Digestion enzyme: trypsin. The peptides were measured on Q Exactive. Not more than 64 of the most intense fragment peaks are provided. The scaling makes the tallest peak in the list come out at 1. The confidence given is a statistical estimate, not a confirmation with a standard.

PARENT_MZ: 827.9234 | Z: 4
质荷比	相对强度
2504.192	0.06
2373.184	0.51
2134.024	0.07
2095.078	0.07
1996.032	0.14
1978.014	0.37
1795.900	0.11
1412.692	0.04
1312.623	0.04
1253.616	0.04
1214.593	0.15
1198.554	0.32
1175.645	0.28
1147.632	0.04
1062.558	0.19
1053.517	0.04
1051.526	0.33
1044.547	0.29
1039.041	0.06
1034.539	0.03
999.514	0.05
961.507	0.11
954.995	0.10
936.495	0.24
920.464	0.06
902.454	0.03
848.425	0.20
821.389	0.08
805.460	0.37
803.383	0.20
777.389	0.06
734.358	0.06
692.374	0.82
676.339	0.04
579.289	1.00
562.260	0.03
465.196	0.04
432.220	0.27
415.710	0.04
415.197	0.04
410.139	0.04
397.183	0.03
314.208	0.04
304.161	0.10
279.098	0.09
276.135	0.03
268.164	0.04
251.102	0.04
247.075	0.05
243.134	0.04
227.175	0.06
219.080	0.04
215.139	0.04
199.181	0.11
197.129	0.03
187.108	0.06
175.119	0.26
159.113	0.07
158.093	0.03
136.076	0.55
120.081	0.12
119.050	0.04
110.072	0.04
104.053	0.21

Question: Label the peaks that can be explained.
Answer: 104.053 imm(M), 110.072 imm(H), 120.081 imm(F), 136.076 imm(Y), 158.093 y1-17, 159.113 internal SV-28, 175.119 y1, 187.108 internal SV, 197.129 internal LT-18, 199.181 internal LL-28, 215.139 internal LT, 219.080 internal DM-28, 227.175 internal LL, 247.075 internal DM, 251.102 internal YD-28, 276.135 internal FQ, 279.098 internal YD, 304.161 y2, 410.139 internal YDM, 415.197 y3-17, 415.710 b8-18^2+, 432.220 y3, 465.196 internal SVYD, 562.260 y4-17, 579.289 y4, 676.339 b6, 692.374 y5, 777.389 b7, 805.460 y6, 848.425 b8, 936.495 y7, 954.995 b20^2+, 961.507 b9, 1039.041 b22-18^2+, 1044.547 b10-18, 1051.526 y8, 1062.558 b10, 1175.645 b11, 1214.593 y9, 1795.900 b19, 1978.014 b21-18, 1996.032 b21, 2095.078 b22, 2134.024 y20, 2373.184 b24, 2504.192 b25

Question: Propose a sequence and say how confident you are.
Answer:
1. LRDAGYTALTLPASHGGGGISVYDMLLFQER	0.99

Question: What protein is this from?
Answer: Putative acyl-CoA dehydrogenase YdbM (ydbM, P96608), residues 45 to 75.

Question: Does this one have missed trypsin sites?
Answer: Count: 1. Location: after R2.